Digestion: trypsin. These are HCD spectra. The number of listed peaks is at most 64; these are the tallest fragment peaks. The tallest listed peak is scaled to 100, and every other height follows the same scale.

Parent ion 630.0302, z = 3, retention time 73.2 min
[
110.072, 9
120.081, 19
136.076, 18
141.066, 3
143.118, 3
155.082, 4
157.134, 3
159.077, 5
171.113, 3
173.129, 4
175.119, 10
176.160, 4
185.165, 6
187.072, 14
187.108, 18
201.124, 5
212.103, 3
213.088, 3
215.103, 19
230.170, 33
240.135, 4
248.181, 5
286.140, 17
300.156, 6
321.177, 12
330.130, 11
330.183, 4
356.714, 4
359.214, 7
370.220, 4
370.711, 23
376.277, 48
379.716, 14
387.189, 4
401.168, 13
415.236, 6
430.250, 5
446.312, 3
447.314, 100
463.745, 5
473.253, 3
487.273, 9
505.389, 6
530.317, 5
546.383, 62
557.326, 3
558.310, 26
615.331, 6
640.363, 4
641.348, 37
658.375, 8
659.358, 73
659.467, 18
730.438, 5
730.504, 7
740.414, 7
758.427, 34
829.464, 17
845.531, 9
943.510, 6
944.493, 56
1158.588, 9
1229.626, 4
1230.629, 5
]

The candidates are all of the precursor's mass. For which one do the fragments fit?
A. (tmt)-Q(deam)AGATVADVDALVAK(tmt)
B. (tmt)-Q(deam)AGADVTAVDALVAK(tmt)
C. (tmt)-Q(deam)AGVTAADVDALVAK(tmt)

(tmt)-Q(deam)AGATVADVDALVAK(tmt), labeled A. b and y ions matched in the spectrum: 17 for A, 13 for B and 15 for C.

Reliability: very high, 99%
Fragment annotation: 143.118: internal VA-CO | 159.077: internal AD-CO | 171.113: internal VA | 173.129: internal TV-CO | 187.072: internal AD | 187.108: internal DV-CO | 201.124: internal TV | 215.103: internal DV | 230.170: cleaved tag | 286.140: internal VAD | 300.156: internal DAL | 330.130: internal DVD | 359.214: b1 | 376.277: y1 | 387.189: internal TVAD | 401.168: internal ADVD | 430.250: b2 | 447.314: y2 | 487.273: b3 | 530.317: y8++ | 546.383: y3 | 557.326: y9-NH3++ | 558.310: b4 | 641.348: b5-H2O | 659.358: b5 | 659.467: y4 | 730.504: y5 | 740.414: b6-H2O | 758.427: b6 | 829.464: b7 | 845.531: y6 | 944.493: b8 | 1158.588: b10 | 1229.626: b11 | 1230.629: b11 M+1